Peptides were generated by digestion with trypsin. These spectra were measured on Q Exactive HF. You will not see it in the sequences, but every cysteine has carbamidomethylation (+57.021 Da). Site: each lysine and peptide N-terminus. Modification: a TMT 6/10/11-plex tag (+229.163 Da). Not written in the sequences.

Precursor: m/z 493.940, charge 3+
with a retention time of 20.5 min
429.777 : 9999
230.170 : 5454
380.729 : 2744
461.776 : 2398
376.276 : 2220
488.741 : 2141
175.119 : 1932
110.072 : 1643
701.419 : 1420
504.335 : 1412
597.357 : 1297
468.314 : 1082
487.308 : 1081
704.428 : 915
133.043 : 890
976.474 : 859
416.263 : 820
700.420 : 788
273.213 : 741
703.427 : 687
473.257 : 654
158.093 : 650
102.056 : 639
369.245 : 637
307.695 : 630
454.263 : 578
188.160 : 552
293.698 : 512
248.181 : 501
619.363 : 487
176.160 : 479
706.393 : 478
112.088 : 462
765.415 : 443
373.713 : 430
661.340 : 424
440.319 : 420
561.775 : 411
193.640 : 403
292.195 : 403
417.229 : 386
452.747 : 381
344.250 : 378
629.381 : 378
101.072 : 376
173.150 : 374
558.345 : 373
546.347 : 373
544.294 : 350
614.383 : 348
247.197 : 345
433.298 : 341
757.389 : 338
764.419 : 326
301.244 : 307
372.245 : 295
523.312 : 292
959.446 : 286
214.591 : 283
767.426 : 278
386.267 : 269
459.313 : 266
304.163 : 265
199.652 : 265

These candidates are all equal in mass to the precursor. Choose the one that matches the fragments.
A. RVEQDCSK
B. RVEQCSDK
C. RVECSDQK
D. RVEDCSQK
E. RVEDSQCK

RVECSDQK, option C. In terms of matched b and y ions, the counts are 5 for A, 5 for B, 10 for C, 8 for D and 5 for E.

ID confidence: very strong
Assignments: cleaved tag 230.17, y1 376.28, b6++ 488.74, y2 504.34, b3-NH3 597.36, b2-NH3 468.31, y2-NH3 487.31, imm. C(cam) 133.04, b6 976.47, imm. E 102.06, b3++ 307.70, y3 619.36, y4 706.39, imm. R-NH3 112.09, b1++ 193.64, imm. Q 101.07, b3 614.38, b4-NH3 757.39, b6-NH3 959.45, b1 386.27